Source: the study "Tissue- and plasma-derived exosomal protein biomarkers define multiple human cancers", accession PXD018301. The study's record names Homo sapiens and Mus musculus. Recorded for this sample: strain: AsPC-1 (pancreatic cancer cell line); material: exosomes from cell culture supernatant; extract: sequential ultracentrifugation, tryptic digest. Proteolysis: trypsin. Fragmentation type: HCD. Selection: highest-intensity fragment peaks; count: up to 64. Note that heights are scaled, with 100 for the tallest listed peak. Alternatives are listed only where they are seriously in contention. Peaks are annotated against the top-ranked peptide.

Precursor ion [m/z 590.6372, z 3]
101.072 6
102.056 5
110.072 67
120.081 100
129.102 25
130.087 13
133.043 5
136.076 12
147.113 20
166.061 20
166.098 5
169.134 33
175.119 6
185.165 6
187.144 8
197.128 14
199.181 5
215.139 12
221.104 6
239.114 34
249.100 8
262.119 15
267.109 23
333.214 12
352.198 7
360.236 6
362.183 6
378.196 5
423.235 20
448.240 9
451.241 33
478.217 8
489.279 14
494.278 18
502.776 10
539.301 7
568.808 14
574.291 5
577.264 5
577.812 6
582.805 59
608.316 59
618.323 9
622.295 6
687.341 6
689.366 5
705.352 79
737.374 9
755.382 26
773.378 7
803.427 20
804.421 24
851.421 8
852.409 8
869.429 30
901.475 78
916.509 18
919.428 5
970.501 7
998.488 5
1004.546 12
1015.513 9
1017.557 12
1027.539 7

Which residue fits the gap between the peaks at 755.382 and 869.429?
The observed gap, 114.047, agrees with the residue mass of asparagine (N), 114.043.

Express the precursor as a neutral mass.
1768.890 Da, which is the difference m/z − 1.00728 multiplied by 3.

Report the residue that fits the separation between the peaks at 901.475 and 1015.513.
Between the peaks lies a gap of 114.038, matching asparagine (N), for which the residue mass is 114.043.

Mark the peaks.
y1: 147.113
y3: 360.236
y4: 489.279
y5: 618.323
y6: 705.352
y7: 804.421
y8: 901.475
y8²⁺: 451.241
y9: 1015.513
b2: 239.114
b3: 352.198
b4: 423.235
b5: 494.278
b6: 608.316
b7: 755.382
b7²⁺: 378.196
b8: 869.429
y1-H2O: 129.102
y1-NH3: 130.087
y6-H2O: 687.341
y9-NH3: 998.488
b2-H2O: 221.104
b7-H2O: 737.374
b8-H2O: 851.421
b8-NH3: 852.409
int PV-CO: 169.134
int TL-CO: 187.144
int PV: 197.128
int TL: 215.139
int NF: 262.119
imm E: 102.056
imm H: 110.072
imm F: 120.081

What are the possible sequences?
HTLAANFNPVSEERGK
Estimated confidence: 99%

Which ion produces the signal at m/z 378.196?
m/z 378.196: b7²⁺, the first 7 residues (HTLAANF), charge 2+.